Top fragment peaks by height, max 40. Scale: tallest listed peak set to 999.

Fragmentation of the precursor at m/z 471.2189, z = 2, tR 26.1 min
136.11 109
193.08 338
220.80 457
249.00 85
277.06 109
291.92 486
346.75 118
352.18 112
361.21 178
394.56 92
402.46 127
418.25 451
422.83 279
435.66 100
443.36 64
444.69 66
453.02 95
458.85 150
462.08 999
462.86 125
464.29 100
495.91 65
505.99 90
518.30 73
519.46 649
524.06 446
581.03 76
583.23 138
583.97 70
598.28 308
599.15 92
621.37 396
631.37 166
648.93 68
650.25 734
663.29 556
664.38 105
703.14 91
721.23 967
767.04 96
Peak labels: y3 +GWR 418.25, y4 +T 519.46, y5 +M 650.25, y6 +A 721.23, b2 +GY 220.80, b3 +A 291.92, b5 +MT 524.06, b6 +G 581.03, b7 +W 767.04, y6-H2O 703.14, b5-H2O 505.99, a2 193.08, y2 or y6++ 361.21, p-H2O++ 462.08, imm. Y 136.11
Possible peptides:
1) GYAMTGWR (99%)
PTMs: none
Error: +0.8 ppm
Share of listed intensity explained: 63%
Precursor neutral mass: 940.423 Da
Order taken from the database: G1-Y2

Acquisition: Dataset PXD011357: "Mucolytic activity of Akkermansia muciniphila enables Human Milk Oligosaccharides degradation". organism=Akkermansia muciniphila ATCC BAA-835. The peptides result from digestion with trypsin. Fragment spectra were generated by CID and measured on LTQ Orbitrap. Fragments were measured at unit resolution, so match them within 0.5 m/z.